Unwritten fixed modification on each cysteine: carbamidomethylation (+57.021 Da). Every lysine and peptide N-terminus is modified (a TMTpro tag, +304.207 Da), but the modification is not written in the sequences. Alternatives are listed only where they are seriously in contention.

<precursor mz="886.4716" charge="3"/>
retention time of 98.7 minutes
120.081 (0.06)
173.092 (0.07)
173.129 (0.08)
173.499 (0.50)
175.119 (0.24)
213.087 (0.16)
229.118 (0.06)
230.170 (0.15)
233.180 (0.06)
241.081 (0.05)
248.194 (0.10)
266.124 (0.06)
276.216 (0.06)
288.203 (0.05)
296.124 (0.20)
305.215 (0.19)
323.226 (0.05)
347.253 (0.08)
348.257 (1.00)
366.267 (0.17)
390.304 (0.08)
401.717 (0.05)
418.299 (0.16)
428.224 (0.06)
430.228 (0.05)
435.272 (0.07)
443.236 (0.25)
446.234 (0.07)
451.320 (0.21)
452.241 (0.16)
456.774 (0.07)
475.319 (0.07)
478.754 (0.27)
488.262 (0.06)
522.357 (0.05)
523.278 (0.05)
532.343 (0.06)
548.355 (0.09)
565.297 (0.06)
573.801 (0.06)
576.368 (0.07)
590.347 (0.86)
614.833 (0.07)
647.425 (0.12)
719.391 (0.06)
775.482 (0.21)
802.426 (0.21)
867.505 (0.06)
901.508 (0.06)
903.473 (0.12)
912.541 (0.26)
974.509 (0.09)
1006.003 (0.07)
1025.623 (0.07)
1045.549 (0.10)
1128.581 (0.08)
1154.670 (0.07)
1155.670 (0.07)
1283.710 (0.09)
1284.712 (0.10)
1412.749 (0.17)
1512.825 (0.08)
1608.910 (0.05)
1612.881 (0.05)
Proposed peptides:
1. LGDPDTAATVEEEIHQVLFLR (confidence 0.99)
Mods: only the fixed ones; Formula: C112[13C]7H190N28[15N]2O38; Intensity explained: 49%; Bond coverage: 18 of 20; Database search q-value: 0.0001; From protein: MPN domain containing (Mpnd, A0A8J8XFB8); Position in protein: 328-348; Order taken from the database: P4-D5, T9-V10
Explained peaks:
175.119 y1
288.203 y2
435.272 y3
548.355 y4
647.425 y5
775.482 y6
912.541 y7
456.774 y7++
1025.623 y8
1154.670 y9
1283.710 y10
1412.749 y11
1612.881 y13
418.299 b1
475.319 b2
590.347 b3
802.426 b5
903.473 b6
974.509 b7
1045.549 b8
1006.003 b16++
1128.581 b9-H2O
390.304 a1
173.092 int. TA
213.087 int. DP
229.118 int. VE
266.124 int. HQ
120.081 Imm-F
305.215 intact tag
1155.670 y9 M+1
1284.712 y10 M+1

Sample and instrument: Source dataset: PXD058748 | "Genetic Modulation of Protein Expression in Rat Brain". The analysed material came from Rattus norvegicus. The sample: material: whole brain. Proteins were digested with trypsin. Instrument and fragmentation method: Orbitrap Fusion, HCD.